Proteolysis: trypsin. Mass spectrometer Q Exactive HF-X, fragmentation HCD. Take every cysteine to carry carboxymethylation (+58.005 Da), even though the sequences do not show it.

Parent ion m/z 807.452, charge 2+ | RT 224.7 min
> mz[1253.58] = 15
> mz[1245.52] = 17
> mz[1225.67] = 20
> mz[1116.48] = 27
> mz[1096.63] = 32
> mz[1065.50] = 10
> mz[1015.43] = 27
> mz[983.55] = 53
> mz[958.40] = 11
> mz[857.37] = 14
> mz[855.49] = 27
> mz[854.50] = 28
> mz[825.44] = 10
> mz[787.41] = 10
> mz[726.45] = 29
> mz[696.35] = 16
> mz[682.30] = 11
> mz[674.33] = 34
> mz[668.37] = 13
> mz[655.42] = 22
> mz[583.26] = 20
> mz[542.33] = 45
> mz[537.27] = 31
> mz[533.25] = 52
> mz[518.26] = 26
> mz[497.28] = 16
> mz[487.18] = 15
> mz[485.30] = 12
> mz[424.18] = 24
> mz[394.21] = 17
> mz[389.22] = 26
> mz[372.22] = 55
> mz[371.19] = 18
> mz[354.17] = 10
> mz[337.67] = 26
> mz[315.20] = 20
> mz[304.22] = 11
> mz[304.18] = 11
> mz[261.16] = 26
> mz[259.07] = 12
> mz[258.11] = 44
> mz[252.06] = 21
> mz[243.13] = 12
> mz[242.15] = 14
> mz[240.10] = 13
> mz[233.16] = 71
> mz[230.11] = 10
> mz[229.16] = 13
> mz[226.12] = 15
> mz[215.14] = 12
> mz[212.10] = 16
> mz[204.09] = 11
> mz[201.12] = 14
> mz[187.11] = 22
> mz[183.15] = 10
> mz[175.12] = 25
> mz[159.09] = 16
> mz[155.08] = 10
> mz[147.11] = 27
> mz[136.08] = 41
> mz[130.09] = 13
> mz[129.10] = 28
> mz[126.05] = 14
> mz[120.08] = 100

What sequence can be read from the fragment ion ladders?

With a charge of 2+, the precursor at m/z 807.452 amounts to 1612.889 Da as a neutral molecule.

The y series is read from the C-terminus and starts from water plus a proton (19.018):
y1 147.11: +128.09 = K
y3 315.20: +168.09 = tentatively A + P, order unknown
y4 372.22: +57.02 = G
y5 485.30: +113.08 = L/I
y6 542.33: +57.03 = G
y7 655.42: +113.09 = L/I
y8 726.45: +71.03 = A
y9 854.50: +128.05 = Q
y10 983.55: +129.05 = E
y11 1096.63: +113.08 = L/I
y12 1225.67: +129.04 = E
From the end of the y ladder to the whole peptide (MH+): 388.23 = a gap (residues unknown)

b series, N-terminal end first, starting from the mass of a proton (1.007):
b2 261.16: +260.15 = tentatively F + L/I, order unknown
b3 389.22: +128.06 = Q
b4 518.26: +129.04 = E

Combined: <gap 260.15>QELEQALGLG<gap 168.09>K. These steps give only the mass of each gap. Any L could be I.

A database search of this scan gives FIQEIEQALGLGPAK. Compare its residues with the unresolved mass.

260.15 = FI (calculated 260.152)
168.09 = PA (calculated 168.090)
Peptide mass: 1612.882 Da (calculated).

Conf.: 0.99
Labelled peaks:
immonium F: 120.08
y1-H2O: 129.10
y1-NH3: 130.09
y1: 147.11
internal GP: 155.08
y2-NH3: 201.12
internal EI-CO: 215.14
internal GPA: 226.12
internal QE-CO: 230.11
a2: 233.16
internal QE-H2O: 240.10
internal IQ: 242.15
internal EI: 243.13
internal QE: 258.11
b2: 261.16
y3: 315.20
internal IQE: 371.19
y4: 372.22
b3: 389.22
y5: 485.30
b4: 518.26
y6: 542.33
y7: 655.42
y13-H2O²⁺: 668.37
y8: 726.45
y9: 854.50
y10: 983.55
y11: 1096.63
y12: 1225.67